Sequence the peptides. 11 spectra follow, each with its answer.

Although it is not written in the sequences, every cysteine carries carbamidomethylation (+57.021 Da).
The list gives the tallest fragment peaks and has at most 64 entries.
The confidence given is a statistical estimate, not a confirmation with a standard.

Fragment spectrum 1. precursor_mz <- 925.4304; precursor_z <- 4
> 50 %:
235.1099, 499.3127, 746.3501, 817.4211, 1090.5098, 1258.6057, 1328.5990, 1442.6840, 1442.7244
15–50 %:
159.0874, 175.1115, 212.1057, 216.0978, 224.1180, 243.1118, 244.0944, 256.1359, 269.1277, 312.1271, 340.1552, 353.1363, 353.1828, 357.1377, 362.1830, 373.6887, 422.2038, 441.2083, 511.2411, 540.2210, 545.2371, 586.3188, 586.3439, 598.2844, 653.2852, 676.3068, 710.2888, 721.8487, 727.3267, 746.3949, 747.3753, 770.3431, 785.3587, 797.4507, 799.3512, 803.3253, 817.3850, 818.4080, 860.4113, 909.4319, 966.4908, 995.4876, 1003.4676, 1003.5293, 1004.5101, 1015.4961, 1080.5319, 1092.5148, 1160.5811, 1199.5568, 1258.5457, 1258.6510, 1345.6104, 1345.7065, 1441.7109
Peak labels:
  746.3501 y6
  373.6887 y6++
  817.3850 y7
  1003.4676 y8
  1090.5098 y9
  1258.6057 y11
  1345.6104 y12
  1442.6840 y13
  721.8487 y13++
  676.3068 b6
  1199.5568 b10
  1328.5990 b11
  785.3587 b13++
  235.1099 a2
  244.0944 internal-EGG
  353.1828 internal-APSP
  540.2210 internal-SHWE
Best match: DFVNEAISHWELQSEGGQSAAPSPASWACSPNLR
Estimated confidence: 90%
Other candidates: none found
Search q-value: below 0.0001
Organism: Homo sapiens

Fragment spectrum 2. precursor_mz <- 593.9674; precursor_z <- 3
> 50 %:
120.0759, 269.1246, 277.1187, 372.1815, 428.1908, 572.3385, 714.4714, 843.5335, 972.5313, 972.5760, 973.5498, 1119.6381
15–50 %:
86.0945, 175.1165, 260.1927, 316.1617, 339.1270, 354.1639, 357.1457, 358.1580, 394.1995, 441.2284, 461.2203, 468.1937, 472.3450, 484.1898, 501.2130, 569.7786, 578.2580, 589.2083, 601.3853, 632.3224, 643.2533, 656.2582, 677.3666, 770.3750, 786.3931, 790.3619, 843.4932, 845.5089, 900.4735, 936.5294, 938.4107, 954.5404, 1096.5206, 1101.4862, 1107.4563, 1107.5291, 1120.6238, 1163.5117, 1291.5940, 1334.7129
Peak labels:
  260.1927 y2
  472.3450 y4
  601.3853 y5
  714.4714 y6
  843.5335 y7
  972.5760 y8
  1119.6381 y9
  1334.7129 y11
  954.5404 y8-H2O
  357.1457 b4-H2O
  643.2533 b7-H2O
  501.2130 internal-EELE
  86.0945 L/I immonium
Best match: EASSASQFEELEIVLK
Estimated confidence: 99%
Other candidates: none found
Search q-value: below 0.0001
Organism: Homo sapiens

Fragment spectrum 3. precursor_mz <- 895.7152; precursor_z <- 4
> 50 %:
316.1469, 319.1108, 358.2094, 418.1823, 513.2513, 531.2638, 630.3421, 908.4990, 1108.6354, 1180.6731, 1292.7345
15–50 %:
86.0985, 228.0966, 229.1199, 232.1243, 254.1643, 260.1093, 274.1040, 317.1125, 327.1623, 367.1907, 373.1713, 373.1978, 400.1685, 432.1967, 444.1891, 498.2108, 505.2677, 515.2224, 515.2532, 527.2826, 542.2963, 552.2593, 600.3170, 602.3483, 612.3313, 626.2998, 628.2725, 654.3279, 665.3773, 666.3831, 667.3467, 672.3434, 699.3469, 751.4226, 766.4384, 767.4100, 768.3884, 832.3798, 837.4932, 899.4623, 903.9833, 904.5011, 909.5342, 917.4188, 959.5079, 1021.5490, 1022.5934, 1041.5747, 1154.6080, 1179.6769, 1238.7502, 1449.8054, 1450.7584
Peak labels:
  358.2094 y4
  665.3773 y7
  908.4990 y10
  1292.7345 y14
  903.9833 y19++
  319.1108 b3
  418.1823 b4
  531.2638 b5
  832.3798 b8
  959.5079 y20-NH3++
  400.1685 b4-H2O
  513.2513 b5-H2O
  699.3469 b7-H2O
  274.1040 internal-TGD
  373.1713 internal-TGDV
  86.0985 L/I immonium
Best match: SACVLVSDILGSATGDVQPTMNAIASLAATGLHPGGK
Estimated confidence: 90%
Other candidates: none found
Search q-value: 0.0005
Organism: Homo sapiens

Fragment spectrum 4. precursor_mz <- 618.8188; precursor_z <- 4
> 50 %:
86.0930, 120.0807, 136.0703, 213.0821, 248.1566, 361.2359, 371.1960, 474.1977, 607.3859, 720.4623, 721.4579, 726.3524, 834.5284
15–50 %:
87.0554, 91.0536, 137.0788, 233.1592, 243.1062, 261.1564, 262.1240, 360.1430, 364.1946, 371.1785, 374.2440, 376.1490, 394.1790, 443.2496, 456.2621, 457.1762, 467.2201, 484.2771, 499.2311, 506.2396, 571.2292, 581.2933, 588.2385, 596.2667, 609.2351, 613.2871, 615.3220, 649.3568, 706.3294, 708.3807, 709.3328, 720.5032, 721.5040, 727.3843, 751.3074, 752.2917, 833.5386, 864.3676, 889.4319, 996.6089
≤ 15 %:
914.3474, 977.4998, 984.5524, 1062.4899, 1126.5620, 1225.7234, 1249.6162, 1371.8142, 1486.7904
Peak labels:
  248.1566 y2
  607.3859 y5
  720.4623 y6
  833.5386 y7
  996.6089 y8
  1486.7904 y12
  371.1960 b3
  484.2771 b4
  889.4319 b7
  581.2933 b5-NH3
  708.3807 b6-H2O
  374.2440 internal-LIF
  376.1490 internal-YPD
  474.1977 internal-PDFN
  588.2385 internal-PDFNN
  87.0554 N immonium
  120.0807 F immonium
Best match: LEQLNQYPDFNNYLIFVLTK
Estimated confidence: 90%
Other candidates: none found
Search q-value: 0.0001
Organism: Homo sapiens

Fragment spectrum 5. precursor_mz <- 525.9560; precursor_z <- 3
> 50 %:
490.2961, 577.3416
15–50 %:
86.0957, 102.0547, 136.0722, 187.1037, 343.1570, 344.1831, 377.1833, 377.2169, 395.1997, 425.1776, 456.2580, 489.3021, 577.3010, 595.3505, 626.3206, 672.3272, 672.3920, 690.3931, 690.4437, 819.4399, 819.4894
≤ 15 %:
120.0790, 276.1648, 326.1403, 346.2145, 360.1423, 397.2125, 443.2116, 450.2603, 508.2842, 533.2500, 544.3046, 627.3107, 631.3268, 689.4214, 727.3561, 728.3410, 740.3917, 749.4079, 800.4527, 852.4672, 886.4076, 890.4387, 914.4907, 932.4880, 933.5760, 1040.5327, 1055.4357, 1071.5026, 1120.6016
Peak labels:
  276.1648 y2
  377.2169 y3
  490.2961 y4
  577.3416 y5
  819.4399 y7
  1120.6016 y10
  343.1570 b3
  672.3920 y6-H2O
  508.2842 y9-H2O++
  326.1403 b3-NH3
  626.3206 b6-H2O
  627.3107 b6-NH3
  740.3917 b7-NH3
  187.1037 a2
  86.0957 L/I immonium
  102.0547 E immonium
Best match: DVQLSTIELSITTR
Estimated confidence: 90%
Other candidates: none found
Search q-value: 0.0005
Organism: Homo sapiens

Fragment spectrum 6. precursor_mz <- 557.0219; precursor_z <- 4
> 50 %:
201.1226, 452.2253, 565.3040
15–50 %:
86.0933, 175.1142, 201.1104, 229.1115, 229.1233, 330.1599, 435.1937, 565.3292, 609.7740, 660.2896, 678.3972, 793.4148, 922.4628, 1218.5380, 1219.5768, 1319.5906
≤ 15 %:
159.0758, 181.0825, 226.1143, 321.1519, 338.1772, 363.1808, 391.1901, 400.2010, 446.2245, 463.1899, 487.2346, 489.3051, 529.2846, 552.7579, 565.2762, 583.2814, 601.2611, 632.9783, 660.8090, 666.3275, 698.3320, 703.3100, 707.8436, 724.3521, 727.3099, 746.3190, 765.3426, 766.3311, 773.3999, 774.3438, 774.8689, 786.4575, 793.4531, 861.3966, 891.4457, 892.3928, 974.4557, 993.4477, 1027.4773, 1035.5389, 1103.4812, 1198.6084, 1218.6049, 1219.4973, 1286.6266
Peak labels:
  338.1772 y2
  452.2253 y3
  565.3040 y4
  678.3972 y5
  793.4148 y6
  922.4628 y7
  1035.5389 y8
  1198.6084 y9
  666.3275 y16+++
  330.1599 b3
  1027.4773 b9
  774.3438 b13++
  321.1519 y2-NH3
  435.1937 y3-NH3
  891.4457 y14-NH3++
  1286.6266 b11-NH3
  707.8436 b12-H2O++
  765.3426 b13-H2O++
  201.1226 a2
  552.7579 p-NH3++++
  86.0933 L/I immonium
Best match: DITPQTFHSYLEDIINYR
Estimated confidence: 99%
Other candidates: none found
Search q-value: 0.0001
Organism: Homo sapiens

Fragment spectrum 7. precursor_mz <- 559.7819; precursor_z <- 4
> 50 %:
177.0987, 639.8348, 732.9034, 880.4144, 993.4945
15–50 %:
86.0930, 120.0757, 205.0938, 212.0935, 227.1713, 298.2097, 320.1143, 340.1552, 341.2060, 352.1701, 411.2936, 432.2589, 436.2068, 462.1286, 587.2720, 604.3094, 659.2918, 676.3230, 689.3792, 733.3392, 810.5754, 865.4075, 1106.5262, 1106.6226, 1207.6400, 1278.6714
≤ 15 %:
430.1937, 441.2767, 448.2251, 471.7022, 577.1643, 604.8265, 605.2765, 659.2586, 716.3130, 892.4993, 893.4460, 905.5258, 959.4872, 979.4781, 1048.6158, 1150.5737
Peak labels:
  432.2589 y3
  604.3094 y5
  733.3392 y6
  880.4144 y7
  993.4945 y8
  1207.6400 y10
  1278.6714 y11
  639.8348 y11++
  689.3792 y12++
  205.0938 b2
  587.2720 y5-NH3
  716.3130 y6-NH3
Best match: GFDPNQLSVATLLFEGDREK
Estimated confidence: 90%
Other candidates: none found
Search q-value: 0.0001
Organism: Homo sapiens

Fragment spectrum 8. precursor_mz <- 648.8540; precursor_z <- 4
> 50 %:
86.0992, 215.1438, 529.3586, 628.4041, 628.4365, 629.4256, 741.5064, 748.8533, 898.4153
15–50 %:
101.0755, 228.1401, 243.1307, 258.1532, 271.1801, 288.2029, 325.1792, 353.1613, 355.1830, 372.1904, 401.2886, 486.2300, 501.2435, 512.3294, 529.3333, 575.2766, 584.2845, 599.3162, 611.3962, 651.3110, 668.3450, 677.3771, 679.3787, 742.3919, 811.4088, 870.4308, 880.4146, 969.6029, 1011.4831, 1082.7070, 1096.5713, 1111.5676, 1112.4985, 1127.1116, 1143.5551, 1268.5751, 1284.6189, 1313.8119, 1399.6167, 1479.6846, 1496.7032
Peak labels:
  288.2029 y2
  401.2886 y3
  628.4041 y5
  741.5064 y6
  969.6029 y8
  1082.7070 y9
  1127.1116 y20++
  243.1307 b2
  1143.5551 b11
  1096.5713 b20++
  271.1801 y2-NH3
  611.3962 y5-NH3
  1011.4831 b10-H2O
  86.0992 L/I immonium
Best match: IEPDTTALSTNHETIDLLVQILR
Estimated confidence: 90%
Other candidates: none found
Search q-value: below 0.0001
Organism: Homo sapiens

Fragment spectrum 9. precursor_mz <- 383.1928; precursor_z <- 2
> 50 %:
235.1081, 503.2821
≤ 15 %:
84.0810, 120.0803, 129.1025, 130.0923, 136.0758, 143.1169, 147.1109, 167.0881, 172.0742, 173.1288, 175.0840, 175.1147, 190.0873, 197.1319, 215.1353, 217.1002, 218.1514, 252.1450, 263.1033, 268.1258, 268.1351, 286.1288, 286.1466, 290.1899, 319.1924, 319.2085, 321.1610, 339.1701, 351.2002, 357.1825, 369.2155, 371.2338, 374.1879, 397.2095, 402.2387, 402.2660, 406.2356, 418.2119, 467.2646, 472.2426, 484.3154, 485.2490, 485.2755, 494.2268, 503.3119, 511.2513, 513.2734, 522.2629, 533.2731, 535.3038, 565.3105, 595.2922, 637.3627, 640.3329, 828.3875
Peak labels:
  147.1109 y1
  218.1514 y2
  319.1924 y3
  406.2356 y4
  503.2821 y5
  252.1450 y5++
  263.1033 b2
  129.1025 y1-H2O
  485.2755 y5-H2O
  235.1081 a2
  374.1879 p-H2O++
  84.0810 K-NH3 immonium
  120.0803 F immonium
Best match: DFPSTAK
Estimated confidence: 98%
Other candidates: none found
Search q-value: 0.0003
Organism: Homo sapiens

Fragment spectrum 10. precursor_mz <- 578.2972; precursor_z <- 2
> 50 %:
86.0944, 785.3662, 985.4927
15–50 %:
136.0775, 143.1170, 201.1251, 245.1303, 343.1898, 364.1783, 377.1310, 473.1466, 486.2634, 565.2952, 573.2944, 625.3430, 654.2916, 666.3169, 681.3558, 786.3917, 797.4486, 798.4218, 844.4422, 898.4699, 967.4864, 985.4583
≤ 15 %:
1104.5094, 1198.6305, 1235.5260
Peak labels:
  625.3430 y5
  785.3662 y6
  898.4699 y7
  985.4927 y8
  967.4864 y8-H2O
  143.1170 a2
  201.1251 internal-IS
  245.1303 internal-ML
  86.0944 L/I immonium
Best match: GISICFSMLK
Estimated confidence: 90%
Other candidates: none found
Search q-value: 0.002
Organism: Homo sapiens

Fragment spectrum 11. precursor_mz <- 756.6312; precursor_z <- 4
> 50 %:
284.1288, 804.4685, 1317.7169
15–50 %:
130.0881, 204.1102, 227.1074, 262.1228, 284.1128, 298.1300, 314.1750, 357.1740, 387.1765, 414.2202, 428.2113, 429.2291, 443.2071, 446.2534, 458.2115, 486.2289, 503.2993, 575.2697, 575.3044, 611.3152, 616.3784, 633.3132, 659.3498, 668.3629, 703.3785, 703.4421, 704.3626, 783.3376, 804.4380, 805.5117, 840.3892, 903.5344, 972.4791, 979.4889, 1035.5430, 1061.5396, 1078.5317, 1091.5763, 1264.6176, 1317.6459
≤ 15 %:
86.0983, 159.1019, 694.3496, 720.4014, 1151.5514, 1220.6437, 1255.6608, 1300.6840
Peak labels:
  616.3784 y5
  804.4380 y7
  903.5344 y8
  1091.5763 y10
  1220.6437 y11
  1317.6459 y12
  659.3498 y12++
  1151.5514 y20++
  262.1228 b2
  446.2534 b4
  1078.5317 b9
  1264.6176 b10
  130.0881 y1-NH3
  1300.6840 y12-NH3
  284.1288 internal-PEG
  314.1750 internal-LAE
  414.2202 internal-VWQ
  443.2071 internal-WQQ
  86.0983 L/I immonium
Best match: FNLAEFQEVWQQSVPEGMVTSLDQLK
Estimated confidence: 90%
Other candidates: none found
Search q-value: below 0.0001
Organism: Homo sapiens

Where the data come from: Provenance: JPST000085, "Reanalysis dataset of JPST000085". Organism of origin: Homo sapiens. Deep single-shot proteome profiling of a human induced pluripotent stem cell line using a two-meter monolithic silica C18 capillary column without prefractionation. There are no experimental groups; runs appear to be repeated analyses of three samples. Proteins were proteolysed with trypsin. MS instrument: TripleTOF 5600.